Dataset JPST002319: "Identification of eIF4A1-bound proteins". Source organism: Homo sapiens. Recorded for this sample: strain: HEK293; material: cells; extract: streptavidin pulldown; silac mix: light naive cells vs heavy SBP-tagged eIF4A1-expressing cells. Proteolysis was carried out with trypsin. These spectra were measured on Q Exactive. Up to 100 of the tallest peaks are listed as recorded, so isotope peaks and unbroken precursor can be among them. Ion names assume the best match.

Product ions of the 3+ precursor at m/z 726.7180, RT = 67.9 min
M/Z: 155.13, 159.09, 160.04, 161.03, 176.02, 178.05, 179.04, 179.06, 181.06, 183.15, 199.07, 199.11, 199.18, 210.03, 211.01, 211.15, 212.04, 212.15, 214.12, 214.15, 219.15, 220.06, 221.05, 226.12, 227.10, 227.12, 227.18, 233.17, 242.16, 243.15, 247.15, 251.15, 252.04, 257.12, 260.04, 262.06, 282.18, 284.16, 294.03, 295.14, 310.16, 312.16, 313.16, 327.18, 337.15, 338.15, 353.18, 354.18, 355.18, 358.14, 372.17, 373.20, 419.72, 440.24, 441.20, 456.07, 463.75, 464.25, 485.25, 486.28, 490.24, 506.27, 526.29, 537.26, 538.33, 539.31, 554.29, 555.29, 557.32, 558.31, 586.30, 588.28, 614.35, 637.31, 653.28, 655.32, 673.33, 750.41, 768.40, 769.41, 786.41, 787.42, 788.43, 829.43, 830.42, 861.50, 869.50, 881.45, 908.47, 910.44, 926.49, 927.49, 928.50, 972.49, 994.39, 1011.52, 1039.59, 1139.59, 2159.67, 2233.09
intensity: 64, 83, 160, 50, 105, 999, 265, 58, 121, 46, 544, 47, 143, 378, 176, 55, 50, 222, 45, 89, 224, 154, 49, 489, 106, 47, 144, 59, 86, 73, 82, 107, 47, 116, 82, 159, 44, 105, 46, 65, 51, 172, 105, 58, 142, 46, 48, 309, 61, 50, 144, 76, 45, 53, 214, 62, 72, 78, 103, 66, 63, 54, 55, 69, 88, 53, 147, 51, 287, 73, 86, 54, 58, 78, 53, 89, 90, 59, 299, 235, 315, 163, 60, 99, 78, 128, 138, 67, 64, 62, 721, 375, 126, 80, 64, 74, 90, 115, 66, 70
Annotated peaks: 155.13 -> y1+ +K[Label:13C(6)15N(2)], 242.16 -> y2+ +S, 373.20 -> y3+ +M, 486.28 -> y4+ +L, 614.35 -> y5+ +Q, 829.43 -> y7+ +SQ, 926.49 -> y8+ +P, 463.75 -> y8++, 1039.59 -> y9+ +L, 372.17 -> b3+ +FSH, 485.25 -> b4+ +L, 586.30 -> b5+ +T, 673.33 -> b6+ +S, 786.41 -> b7+ +L, 1011.52 -> b9+ +PQ, 506.27 -> b9++, 1139.59 -> b10+ +Q, 908.47 -> y8-H2O+, 655.32 -> b6-H2O+, 768.40 -> b7-H2O+, 354.18 -> int PQQ, 554.29 -> int PSQQL, 355.18 -> int PQQ 13C, 555.29 -> int PSQQL 13C, 769.41 -> b7-H2O+ 13C, 787.42 -> b7+ 13C, 788.43 -> b7+ 13C2, 830.42 -> y7+ 13C, 927.49 -> y8+ 13C
Top candidate: FSHLTSLPQQLPSQQLMSK[Label:13C(6)15N(2)]
Probability correct: 0.99
Mods: a heavy SILAC label on K19
Theoretical neutral mass: 2177.1394 Da
Error: -3.3 ppm
Share of listed intensity explained: 33%
Backbone bonds with an ion: 14 of 18
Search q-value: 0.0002
Protein's organism: Homo sapiens
Residues the ladder does not order: F1-H3, P8-Q9, S13-Q14